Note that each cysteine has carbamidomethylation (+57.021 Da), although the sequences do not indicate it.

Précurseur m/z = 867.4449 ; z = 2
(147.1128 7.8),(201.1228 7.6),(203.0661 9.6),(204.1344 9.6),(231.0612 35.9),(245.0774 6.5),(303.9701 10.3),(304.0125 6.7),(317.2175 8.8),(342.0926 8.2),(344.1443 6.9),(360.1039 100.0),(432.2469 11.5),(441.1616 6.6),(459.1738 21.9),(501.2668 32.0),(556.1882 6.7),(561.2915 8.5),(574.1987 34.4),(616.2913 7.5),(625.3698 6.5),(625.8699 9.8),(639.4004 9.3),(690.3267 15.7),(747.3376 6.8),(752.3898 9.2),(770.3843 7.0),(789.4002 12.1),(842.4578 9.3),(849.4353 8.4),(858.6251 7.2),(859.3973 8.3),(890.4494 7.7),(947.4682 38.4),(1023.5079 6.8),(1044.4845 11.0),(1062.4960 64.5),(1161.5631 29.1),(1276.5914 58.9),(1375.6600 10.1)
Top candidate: VEQM[+15.9949]FQILLDPQEK
Confidence: 90%
Elemental formula: C77H124N18O25S; Calculated monoisotopic mass: 1732.8706 Da; Precursor mass error: +2.7 ppm; Intensity explained: 9%; Backbone bonds with an ion: 4 of 13; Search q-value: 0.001; Source protein: Protein unc-45 homolog A (UNC45A, A0AAA9T3T4); Location: 299-312; Protein's organism: Bos taurus; Observed mass: 1732.875 Da
Identified fragments: y1+ 147.1128, y4+ 501.2668, y5+ 616.2913, y7+ 842.4578, a2+ 201.1228

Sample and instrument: organism=Bos taurus. Holstein bull calves were fed a high or moderate plane of nutrition for the first 12 weeks of life. Testes parenchyma proteomes were compared to see how early life nutrition affects testicular development. Experimental condition: material: testes parenchyma. Cleaved with trypsin. How were the spectra acquired? On Q Exactive, using HCD.